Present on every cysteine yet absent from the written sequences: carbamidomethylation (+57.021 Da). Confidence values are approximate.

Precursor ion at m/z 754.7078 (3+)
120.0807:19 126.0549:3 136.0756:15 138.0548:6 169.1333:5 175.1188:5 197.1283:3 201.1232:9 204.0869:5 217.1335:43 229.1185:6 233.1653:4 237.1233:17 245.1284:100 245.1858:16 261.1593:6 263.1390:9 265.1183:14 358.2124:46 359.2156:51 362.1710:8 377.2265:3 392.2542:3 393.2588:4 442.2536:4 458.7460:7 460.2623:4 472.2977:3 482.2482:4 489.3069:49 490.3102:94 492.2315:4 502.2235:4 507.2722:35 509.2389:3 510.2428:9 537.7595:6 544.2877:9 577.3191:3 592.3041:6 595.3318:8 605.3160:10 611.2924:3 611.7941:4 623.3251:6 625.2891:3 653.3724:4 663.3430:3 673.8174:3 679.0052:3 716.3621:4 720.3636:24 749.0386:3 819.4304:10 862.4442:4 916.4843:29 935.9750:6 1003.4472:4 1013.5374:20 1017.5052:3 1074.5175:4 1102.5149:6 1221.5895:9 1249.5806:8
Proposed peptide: unidentified
Precursor neutral mass: 2261.102 Da

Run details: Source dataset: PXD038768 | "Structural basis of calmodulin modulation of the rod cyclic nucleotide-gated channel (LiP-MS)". The biological source of the sample is Bos taurus. Conditions of this sample: material: rod outer segment membranes. The digest was prepared with trypsin. The peptide ions were fragmented by HCD; the mass spectrometer was Orbitrap Exploris 480.